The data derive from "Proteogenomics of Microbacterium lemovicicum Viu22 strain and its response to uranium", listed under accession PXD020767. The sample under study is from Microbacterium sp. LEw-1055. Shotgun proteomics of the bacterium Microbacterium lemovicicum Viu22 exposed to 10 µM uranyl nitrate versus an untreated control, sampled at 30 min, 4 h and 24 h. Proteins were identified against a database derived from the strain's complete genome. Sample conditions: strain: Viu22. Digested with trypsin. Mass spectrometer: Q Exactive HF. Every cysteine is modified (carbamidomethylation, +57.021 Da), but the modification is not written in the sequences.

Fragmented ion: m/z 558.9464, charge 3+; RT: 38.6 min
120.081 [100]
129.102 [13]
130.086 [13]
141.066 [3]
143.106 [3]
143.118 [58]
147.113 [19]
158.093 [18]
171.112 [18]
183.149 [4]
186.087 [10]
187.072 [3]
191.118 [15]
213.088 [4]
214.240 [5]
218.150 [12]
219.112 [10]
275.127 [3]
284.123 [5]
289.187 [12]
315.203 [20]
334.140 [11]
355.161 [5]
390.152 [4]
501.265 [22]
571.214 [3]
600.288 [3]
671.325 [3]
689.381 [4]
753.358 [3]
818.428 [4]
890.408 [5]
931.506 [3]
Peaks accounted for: 120.08 imm F | 129.10 y(1)-18 | 130.09 y(1)-17 | 143.12 a(2) | 147.11 y(1) | 171.11 b(2) | 187.07 int. AD | 191.12 int. FA-28 | 213.09 int. DP | 218.15 y(2) | 219.11 int. FA | 275.13 int. HH | 284.12 int. DAP | 289.19 y(3) | 334.14 int. FAD | 355.16 int. ADAP | 390.15 int. HHD | 501.27 y(5) | 600.29 int. PIHHD | 753.36 y(7) | 890.41 y(8)
Proposed sequence: AVFADAPIHHDPDAAK [fairly confident, 90%]
Modifications: none
Molecular formula: C75H111N21O23
Theoretical neutral mass: 1673.8162 Da
Mass error: +0.7 ppm
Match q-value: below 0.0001
Order not fixed by the main ion series: A1-V2, F3-I8, H10-D11, P12-D13